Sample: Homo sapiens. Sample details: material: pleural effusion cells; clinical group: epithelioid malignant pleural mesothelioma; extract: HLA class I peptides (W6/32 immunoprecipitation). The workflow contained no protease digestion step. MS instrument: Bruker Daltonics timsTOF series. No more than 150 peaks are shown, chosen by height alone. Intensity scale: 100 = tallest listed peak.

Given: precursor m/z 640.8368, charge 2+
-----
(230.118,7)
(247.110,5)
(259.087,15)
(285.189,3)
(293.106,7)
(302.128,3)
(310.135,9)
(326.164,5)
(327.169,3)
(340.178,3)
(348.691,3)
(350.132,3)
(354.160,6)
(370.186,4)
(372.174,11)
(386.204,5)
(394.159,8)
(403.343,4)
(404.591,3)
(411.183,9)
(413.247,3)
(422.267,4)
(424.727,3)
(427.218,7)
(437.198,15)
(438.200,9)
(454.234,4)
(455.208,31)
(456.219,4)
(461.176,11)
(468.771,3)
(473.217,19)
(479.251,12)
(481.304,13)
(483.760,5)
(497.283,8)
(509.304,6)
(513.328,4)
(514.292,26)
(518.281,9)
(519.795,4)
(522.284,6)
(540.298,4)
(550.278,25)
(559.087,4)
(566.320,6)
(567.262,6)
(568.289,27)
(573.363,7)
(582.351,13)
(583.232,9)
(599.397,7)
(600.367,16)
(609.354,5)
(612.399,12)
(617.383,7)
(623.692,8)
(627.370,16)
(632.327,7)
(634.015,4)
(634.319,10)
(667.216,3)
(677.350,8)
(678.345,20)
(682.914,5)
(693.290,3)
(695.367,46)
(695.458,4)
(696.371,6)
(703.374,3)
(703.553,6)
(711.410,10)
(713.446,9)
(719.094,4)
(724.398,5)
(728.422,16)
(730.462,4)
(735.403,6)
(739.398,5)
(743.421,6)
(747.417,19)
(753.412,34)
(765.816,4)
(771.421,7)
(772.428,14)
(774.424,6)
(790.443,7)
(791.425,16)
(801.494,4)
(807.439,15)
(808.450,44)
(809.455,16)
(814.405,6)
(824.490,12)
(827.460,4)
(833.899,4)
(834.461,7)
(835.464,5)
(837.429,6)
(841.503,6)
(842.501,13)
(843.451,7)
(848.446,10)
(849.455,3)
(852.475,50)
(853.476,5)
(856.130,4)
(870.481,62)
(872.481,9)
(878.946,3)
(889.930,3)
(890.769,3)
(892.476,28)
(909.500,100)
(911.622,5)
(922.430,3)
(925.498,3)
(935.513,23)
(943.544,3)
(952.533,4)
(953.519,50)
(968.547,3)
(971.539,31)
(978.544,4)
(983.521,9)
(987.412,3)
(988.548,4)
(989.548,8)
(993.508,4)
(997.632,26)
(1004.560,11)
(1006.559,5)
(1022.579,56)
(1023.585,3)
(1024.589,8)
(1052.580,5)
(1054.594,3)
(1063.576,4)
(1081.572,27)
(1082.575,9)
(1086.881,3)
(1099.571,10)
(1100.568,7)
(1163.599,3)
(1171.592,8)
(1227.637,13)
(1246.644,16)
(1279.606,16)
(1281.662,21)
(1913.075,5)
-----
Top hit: EELTLKGVTQY
ID confidence: firm
Next best: none found
Modified residues: none; Elemental formula: C57H93N13O20; Calculated monoisotopic mass: 1279.6660 Da; Intensity explained: 52%; Backbone bonds with an ion: 9 of 10; Species: Homo sapiens
Assignments: y2 310.135, y3 411.183, y5 567.262, y6 695.367, y7 808.450, y8 909.500, y9 1022.579, b2 259.087, b3 372.174, b4 473.217, b7 771.421, b7(2+) 386.204, b8 870.481, b9 971.539, b10 1099.571, y2-NH3 293.106, y3-NH3 394.159, y6-H2O 677.350, y6-NH3 678.345, y7-H2O 790.443, y7-NH3 791.425, y8-NH3 892.476, y9-H2O 1004.560, b3-H2O 354.160, b4-H2O 455.208, b5-H2O 568.289, b6-H2O(2+) 348.691, b7-H2O 753.412, b8-H2O 852.475, b9-H2O 953.519, b10-H2O 1081.572, a7 743.421, a8 842.501, a9 943.544, prec-NH3(2+) 632.327, int. KGV 285.189, b4-H2O+i 456.219, y6+i 696.371, y7+i 809.455, b8-H2O+i 853.476, y9+i 1023.585, b10-H2O+i 1082.575, b10+i 1100.568